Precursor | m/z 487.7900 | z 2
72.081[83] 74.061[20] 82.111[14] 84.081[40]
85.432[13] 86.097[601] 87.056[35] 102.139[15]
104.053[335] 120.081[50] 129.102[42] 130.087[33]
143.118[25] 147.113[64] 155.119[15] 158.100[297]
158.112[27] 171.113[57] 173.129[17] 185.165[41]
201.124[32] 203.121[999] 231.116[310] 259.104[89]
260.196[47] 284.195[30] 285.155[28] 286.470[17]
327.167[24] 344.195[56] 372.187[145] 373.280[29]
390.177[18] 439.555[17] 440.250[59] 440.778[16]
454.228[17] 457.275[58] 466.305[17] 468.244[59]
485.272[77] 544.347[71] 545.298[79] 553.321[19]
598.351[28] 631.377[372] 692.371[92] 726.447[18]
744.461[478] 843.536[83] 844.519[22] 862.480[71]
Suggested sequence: MVISGNLLK, probability 99%
Modified residues: none; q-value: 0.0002; From protein: Acyl-CoA dehydrogenase, C-terminal domain protein (ANACAC_00253, B0M9N1); Position in protein: 375-383; Species: Anaerostipes caccae
Peaks accounted for:
  72.081 Imm-V
  84.081 Imm-K-NH3
  86.097 Imm-L/I
  87.056 Imm-N
  104.053 Imm-M
  129.102 y1-H2O+
  130.087 y1-NH3+
  147.113 y1+
  173.129 int. IS-CO
  201.124 int. IS
  203.121 a2+
  231.116 b2+
  259.104 int. SGN
  260.196 y2+
  285.155 int. GNL
  344.195 b3+
  372.187 int. ISGN
  373.280 y3+
  544.347 y5+
  631.377 y6+
  726.447 y7-H2O+
  744.461 y7+
  843.536 y8+

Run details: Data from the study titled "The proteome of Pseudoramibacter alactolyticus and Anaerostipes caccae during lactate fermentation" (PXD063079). The study's record names Anaerostipes caccae and Pseudoramibacter alactolyticus. Experimental condition: material: cells; time: mid-exponential phase. Enzyme: trypsin. Peptides were fragmented with HCD and the spectra were recorded on Q Exactive.